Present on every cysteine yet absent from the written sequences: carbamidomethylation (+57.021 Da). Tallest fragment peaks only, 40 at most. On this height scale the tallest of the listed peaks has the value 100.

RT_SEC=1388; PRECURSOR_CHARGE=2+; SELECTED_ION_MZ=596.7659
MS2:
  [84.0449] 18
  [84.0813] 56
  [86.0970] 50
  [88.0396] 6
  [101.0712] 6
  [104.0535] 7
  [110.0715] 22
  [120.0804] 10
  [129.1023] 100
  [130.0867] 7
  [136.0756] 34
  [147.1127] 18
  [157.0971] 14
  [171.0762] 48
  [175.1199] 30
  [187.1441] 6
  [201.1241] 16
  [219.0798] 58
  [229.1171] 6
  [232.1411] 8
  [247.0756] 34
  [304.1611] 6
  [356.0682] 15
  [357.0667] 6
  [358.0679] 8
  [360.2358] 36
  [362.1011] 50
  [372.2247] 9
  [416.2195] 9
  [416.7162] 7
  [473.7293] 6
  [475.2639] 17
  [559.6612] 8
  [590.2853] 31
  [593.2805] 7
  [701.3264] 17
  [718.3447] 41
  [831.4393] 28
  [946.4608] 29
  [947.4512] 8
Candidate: DMDLQDDKGR - 0.99
Calculated monoisotopic mass: 1191.5190 Da; Mass error: -1.5 ppm; Cleavages seen: 8 of 9; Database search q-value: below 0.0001; Source protein: Heat shock 70 kDa protein (DPMN_116257, A0A9D4KMT0); Residues: 115-124; Measured neutral mass: 1191.517 Da; Order not shown by the fragments: D1-M2
Annotated peaks:
imm Q-NH3: 84.04
imm K-NH3: 84.08
imm L/I: 86.10
a1: 88.04
imm Q: 101.07
imm M: 104.05
y1: 175.12
int DL-CO: 201.12
a2: 219.08
int DL: 229.12
y2: 232.14
b2: 247.08
y3: 360.24
b3: 362.10
y7++: 416.22
y8++: 473.73
y4: 475.26
y5: 590.29
y6-NH3: 701.33
y6: 718.34
y7: 831.44
y8: 946.46

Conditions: Sample species: Dreissena polymorpha. Protein cleavage by trypsin. The data come from Q Exactive.